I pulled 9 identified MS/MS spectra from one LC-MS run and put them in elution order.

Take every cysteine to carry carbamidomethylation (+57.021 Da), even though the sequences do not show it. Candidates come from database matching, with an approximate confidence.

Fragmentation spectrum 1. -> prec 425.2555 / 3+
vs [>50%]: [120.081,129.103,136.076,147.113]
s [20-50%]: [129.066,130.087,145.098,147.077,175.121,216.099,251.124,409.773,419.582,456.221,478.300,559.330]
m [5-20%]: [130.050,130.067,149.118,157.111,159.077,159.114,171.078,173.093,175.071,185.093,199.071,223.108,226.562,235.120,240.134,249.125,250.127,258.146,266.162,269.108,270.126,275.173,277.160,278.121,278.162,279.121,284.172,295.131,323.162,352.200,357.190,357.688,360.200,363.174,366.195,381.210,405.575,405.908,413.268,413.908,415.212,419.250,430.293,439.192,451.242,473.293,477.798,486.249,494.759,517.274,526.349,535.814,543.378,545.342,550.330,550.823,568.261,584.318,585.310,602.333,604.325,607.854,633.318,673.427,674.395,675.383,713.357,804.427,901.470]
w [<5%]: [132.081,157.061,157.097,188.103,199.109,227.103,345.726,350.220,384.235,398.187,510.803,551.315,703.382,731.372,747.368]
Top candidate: RPSDKFIVRR, high, 99%
Formula: C56H96N20O14; Calculated monoisotopic mass: 1272.7415 Da; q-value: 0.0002
Peak identities: y1 175.121, y3 430.293, y4 543.378, y5++ 345.726, y6++ 409.773, y8++ 510.803, y9++ 559.330, b4 456.221, b5 584.318, b6 731.372, b6++ 366.195, b9++ 550.330, y1-H2O 157.111, y3-NH3 413.268, y4-NH3 526.349, y5-NH3 673.427, y9-NH3++ 550.823, b4-NH3 439.192, b6-H2O++ 357.190, b6-NH3++ 357.688, precursor-H2O+++ 419.250, precursor-NH3+++ 419.582, imm F 120.081
Probable second peptide in the scan: TNFAMHK (2+, m/z 424.71): y1 147.113, b2 216.099, y2 284.172, y3 415.212, y4 486.249, y5 633.318, y6 747.368

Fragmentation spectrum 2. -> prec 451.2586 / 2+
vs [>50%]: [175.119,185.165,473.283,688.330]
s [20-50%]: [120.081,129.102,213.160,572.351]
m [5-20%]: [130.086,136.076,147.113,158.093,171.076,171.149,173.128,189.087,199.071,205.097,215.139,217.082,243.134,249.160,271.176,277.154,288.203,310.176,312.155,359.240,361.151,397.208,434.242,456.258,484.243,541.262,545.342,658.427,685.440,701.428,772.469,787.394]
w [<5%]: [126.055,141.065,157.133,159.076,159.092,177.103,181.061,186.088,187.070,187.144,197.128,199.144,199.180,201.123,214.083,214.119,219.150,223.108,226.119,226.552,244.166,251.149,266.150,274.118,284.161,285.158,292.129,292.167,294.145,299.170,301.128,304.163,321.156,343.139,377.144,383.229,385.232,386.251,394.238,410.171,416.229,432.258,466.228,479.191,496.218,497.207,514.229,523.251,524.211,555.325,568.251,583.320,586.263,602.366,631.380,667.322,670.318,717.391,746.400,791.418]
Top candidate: ESIVNAIR, high, 99%
Formula: C38H68N12O13; Calculated monoisotopic mass: 900.5029 Da; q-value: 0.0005
Peak identities: y1 175.119, y2 288.203, y3 359.240, y4 473.283, y5 572.351, y6 685.440, y7 772.469, b2 217.082, y1-NH3 158.093, y2-NH3 271.176, y4-NH3 456.258, y5-NH3 555.325, b2-H2O 199.071, b3-H2O 312.155, a2 189.087, internal VNA 285.158, internal NAI 299.170
Probable second peptide in the scan: LVFGSSYK (2+, m/z 450.74): y1 147.113, b2 213.160, y2 310.176, y3 397.208, y4 484.243, y5 541.262, y6 688.330, y7 787.394

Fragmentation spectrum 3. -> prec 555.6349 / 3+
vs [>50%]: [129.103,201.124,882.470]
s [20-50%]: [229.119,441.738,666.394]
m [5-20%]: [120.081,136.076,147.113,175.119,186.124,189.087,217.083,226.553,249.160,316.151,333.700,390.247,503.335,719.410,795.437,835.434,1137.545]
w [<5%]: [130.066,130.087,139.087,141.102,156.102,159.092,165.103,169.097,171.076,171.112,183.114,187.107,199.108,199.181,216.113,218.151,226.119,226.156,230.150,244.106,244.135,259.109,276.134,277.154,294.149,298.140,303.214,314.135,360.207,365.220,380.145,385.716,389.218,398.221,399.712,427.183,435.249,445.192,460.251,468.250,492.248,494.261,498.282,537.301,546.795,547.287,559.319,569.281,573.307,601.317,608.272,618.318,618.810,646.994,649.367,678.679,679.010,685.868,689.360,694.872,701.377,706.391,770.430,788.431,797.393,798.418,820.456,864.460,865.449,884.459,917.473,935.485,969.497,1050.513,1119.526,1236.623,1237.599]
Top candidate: YLETLKEVANGQATK, fairly high, 90%
Formula: C73H121N19O25; Calculated monoisotopic mass: 1663.8781 Da; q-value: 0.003
Peak identities: y1 147.113, y6 618.318, y7 689.360, y8 788.431, y9 917.473, y13++ 694.872, b2 277.154, y1-H2O 129.103, y1-NH3 130.087, y2-H2O 230.150, y8-H2O 770.430, y8-H2O++ 385.716, y13-H2O++ 685.868, b11-NH3++ 601.317, a2 249.160, imm Y 136.076
Probable second peptide in the scan: DISEYLSKR (2+, m/z 555.79): y1 175.119, b2 229.119, y2 303.214, b3 316.151, y3 390.247, b4 445.192, y5 666.394, y6 795.437, y7 882.470

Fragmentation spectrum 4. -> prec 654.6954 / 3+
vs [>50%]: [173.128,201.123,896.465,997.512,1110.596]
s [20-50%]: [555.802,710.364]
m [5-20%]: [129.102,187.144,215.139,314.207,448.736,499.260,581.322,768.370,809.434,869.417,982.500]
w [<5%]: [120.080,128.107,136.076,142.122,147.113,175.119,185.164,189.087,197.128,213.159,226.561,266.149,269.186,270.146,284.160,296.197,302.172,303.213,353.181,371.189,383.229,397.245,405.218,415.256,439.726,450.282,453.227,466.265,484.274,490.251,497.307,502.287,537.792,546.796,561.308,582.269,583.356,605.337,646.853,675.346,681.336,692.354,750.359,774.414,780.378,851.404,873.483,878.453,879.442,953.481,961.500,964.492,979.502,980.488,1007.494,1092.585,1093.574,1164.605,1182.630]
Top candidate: KYVLDDNKIVVNPIGM(ox)K, fairly high, 90%
Formula: C88H148N22O26S; Calculated monoisotopic mass: 1961.0656 Da; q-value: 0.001
Peak identities: y1 147.113, y5 561.308, y6 675.346, y7 774.414, y8 873.483, y1-H2O 129.102, y5-CH4SO 497.307, imm Y 136.076

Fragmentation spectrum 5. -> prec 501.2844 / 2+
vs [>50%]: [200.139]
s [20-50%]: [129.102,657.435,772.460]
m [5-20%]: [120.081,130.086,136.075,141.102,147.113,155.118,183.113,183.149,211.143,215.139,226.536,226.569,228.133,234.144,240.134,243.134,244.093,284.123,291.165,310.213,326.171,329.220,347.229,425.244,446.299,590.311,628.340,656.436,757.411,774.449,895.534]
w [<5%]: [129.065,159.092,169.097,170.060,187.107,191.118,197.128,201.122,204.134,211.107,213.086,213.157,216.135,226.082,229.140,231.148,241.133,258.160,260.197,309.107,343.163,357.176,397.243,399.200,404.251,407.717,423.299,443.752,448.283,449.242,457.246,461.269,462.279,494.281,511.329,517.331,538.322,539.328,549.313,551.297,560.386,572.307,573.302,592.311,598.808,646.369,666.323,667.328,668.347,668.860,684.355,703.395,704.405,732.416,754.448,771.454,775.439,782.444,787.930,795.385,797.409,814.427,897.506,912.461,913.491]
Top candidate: NIQEILSGK, high, 99%
Formula: C43H76N12O15; Calculated monoisotopic mass: 1000.5553 Da; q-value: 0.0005
Peak identities: y1 147.113, y2 204.134, y3 291.165, y4 404.251, y5 517.331, y6 646.369, y7 774.449, b2 228.133, y1-H2O 129.102, y1-NH3 130.086, y2-NH3 187.107, y7-NH3 757.411, b2-NH3 211.107, a2 200.139
Probable second peptide in the scan: NIDPIVLSK (2+, m/z 499.80): y2 234.144, b3 343.163, y3 347.229, y4 446.299, y6 656.436

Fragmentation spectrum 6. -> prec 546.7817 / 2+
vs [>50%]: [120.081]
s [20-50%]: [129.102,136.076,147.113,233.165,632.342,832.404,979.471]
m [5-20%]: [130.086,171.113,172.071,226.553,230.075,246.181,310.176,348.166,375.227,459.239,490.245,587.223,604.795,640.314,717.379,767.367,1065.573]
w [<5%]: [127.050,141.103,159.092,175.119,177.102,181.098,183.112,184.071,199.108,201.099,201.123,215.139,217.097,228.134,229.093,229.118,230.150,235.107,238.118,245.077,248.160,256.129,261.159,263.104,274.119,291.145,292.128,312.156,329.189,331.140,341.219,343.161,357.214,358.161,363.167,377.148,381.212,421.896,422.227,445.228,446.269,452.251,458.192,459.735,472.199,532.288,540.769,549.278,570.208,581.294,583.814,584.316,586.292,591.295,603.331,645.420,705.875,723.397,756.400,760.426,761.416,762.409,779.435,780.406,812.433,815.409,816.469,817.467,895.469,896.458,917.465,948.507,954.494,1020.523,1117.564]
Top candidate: LFDNLDEVK, high, 99%
Formula: C49H77N11O17; Calculated monoisotopic mass: 1091.5499 Da; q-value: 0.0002
Peak identities: y1 147.113, y2 246.181, y3 375.227, y4 490.245, y5 603.331, y6 717.379, y7 832.404, y8 979.471, b2 261.159, y1-H2O 129.102, y1-NH3 130.086, y3-H2O 357.214, b5-NH3 586.292, a2 233.165, internal LD-CO 201.123, internal NL 228.134, internal LD 229.118, internal DN 230.075, internal FD-CO 235.107, internal DE 245.077, internal FD 263.104, internal DNL 343.161, internal LDE 358.161, imm F 120.081
Probable second peptide in the scan: GGGGFPTGLKWEAAYK (3+, m/z 546.95): b3 172.071, b4 229.093, y2 310.176, y3 381.212, y4 452.251, y5 581.294, y6 767.367, y7 895.469, y9 1065.573

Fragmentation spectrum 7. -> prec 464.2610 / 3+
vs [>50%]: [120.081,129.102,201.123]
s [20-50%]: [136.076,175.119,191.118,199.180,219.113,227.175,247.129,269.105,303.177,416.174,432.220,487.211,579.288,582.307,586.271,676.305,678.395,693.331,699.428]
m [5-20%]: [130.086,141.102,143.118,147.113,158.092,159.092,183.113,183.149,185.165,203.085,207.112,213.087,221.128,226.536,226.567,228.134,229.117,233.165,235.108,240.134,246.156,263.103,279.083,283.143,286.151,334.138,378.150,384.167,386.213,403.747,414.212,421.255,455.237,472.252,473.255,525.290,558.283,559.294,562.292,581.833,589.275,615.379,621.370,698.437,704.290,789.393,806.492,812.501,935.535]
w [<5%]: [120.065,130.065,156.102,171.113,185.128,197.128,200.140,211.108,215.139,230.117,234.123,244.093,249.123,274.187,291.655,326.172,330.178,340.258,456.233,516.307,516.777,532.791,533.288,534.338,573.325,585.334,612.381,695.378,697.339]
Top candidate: DLLNEKGSIFVR, high, 99%
Formula: C62H103N17O19; Calculated monoisotopic mass: 1389.7616 Da; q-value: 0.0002
Peak identities: y1 175.119, y2 274.187, y3 421.255, y4 534.338, y5 621.370, y6 678.395, y7 806.492, y7++ 403.747, y8 935.535, y9++ 525.290, y10++ 581.833, b2 229.117, b10++ 559.294, y1-NH3 158.092, y9-NH3++ 516.777, y10-NH3++ 573.325, b2-H2O 211.108, b6-H2O 695.378, a2 201.123, imm F 120.081
Probable second peptide in the scan: MHFAVINFEQR (3+, m/z 464.57): b2 269.105, y2 303.177, b3 416.174, y3 432.220, b4 487.211, y4 579.288, y5 693.331

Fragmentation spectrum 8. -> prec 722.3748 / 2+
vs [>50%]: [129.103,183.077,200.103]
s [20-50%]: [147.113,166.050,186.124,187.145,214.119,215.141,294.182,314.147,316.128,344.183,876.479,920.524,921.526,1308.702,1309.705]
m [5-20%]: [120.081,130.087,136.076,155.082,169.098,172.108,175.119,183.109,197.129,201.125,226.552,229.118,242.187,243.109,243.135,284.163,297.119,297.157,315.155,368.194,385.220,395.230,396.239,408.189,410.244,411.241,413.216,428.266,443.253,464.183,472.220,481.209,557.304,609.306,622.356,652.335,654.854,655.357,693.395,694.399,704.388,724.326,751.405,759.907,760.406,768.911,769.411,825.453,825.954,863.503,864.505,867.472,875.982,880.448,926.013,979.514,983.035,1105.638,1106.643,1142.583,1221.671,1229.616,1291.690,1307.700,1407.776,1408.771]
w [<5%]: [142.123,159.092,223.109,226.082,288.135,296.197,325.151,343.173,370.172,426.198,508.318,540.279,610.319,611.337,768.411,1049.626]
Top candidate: ITSYVEVSLMSSK, fairly high, 90%
Formula: C63H106N14O22S; Calculated monoisotopic mass: 1442.7327 Da; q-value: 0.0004
Peak identities: y1 147.113, y6 652.335, y7 751.405, y8 880.448, y9 979.514, y10 1142.583, y11 1229.616, b2 215.141, y1-H2O 129.103, y1-NH3 130.087, b2-H2O 197.129, b3-H2O 284.163, a2 187.145, imm Y 136.076

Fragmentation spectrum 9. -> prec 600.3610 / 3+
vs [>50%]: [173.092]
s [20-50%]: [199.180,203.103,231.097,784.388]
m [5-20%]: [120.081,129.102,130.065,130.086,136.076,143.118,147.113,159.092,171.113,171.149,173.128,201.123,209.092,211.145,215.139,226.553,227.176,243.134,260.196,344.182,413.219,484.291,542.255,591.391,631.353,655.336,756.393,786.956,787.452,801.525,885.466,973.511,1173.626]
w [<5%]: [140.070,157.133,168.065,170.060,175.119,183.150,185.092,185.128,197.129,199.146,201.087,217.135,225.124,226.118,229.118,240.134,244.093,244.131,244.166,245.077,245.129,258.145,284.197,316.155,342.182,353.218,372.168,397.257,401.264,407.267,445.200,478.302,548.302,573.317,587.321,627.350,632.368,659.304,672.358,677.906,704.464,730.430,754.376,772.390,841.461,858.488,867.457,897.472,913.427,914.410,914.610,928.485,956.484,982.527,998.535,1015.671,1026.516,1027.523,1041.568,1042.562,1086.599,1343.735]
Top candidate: LIAENDKTIPLLAFLK, high, 99%
Formula: C85H143N19O23; Calculated monoisotopic mass: 1798.0604 Da; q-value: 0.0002
Peak identities: y1 147.113, y2 260.196, y3 407.267, y4 478.302, y5 591.391, y6 704.464, y7 801.525, y7++ 401.264, y8 914.610, y9 1015.671, y14++ 786.956, b2 227.176, b8 885.466, b9 998.535, b10++ 548.302, y1-H2O 129.102, y1-NH3 130.086, y12-H2O++ 677.906, b8-H2O 867.457, a2 199.180, imm F 120.081, y14++ iso1 787.452
Probable second peptide in the scan: TELIGLSIDQVFSHIK (3+, m/z 600.67): b2 231.097, b3 344.182, y3 397.257, y4 484.291, y5 631.353, y7 858.488, y8 973.511, y9 1086.599, y10 1173.626, y12 1343.735

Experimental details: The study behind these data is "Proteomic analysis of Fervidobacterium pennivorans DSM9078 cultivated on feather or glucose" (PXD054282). Organism(s): Fervidobacterium pennivorans DSM 9078. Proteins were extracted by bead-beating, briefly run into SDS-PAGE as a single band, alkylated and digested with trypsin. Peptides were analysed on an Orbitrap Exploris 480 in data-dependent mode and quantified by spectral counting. Peptides were generated by digestion with trypsin. Acquired on Orbitrap Exploris 480.